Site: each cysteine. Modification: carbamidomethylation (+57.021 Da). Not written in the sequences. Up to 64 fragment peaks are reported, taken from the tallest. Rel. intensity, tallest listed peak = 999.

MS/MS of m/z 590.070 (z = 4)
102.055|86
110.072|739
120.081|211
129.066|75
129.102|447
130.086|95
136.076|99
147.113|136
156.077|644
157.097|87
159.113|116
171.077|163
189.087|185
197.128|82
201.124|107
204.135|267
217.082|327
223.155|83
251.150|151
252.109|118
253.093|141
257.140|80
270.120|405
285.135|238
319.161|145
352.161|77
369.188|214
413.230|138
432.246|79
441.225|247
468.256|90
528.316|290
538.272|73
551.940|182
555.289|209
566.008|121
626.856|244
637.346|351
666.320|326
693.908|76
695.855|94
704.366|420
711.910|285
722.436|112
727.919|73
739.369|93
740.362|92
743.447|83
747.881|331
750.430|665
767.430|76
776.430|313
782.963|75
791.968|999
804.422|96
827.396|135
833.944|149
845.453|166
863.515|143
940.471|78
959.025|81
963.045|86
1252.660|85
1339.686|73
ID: GVFHPVIISPDRIEELSVVNH
Estimated confidence: high
Also possible: none close
PTMs: none | Molecular formula: C107H169N29O31 | Matched intensity: 56% | Protein: Aldehyde oxidase (AOX1, Q06278) | Location: 279-299 | Residues the ladder does not order: G1-V2, F3-H4, P10-E15
Fragment annotation: 110.072 [immonium H] | 750.430 [b7] | 156.077 [y1] | 129.102 [a2] | 704.366 [y12 2+] | 270.120 [y2] | 637.346 [b6] | 747.881 [y13 2+] | 441.225 [b4] | 285.135 [int(FH)] | 369.188 [y3] | 120.081 [immonium F] | 555.289 [y5] | 845.453 [b15 2+] | 863.515 [b8] | 253.093 [y2-NH3] | 413.230 [a4] | 252.109 [y2-H2O] | 722.436 [a7] | 201.124 [int(IS)] | 804.422 [y14 2+] | 695.855 [y12-NH3 2+] | 739.369 [y13-NH3 2+] | 740.362 [int(PDRIEE)] | 468.256 [y4] | 157.097 [b2] | 102.055 [immonium E] | 197.128 [int(PV)] | 959.025 [y17 2+] | 257.140 [int(FH-CO)] | 352.161 [y3-NH3] | 538.272 [b5]

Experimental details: The sample is from Homo sapiens. Sample conditions: method: Q Exactive, LC-MS/MS. Method used for fragmentation: HCD.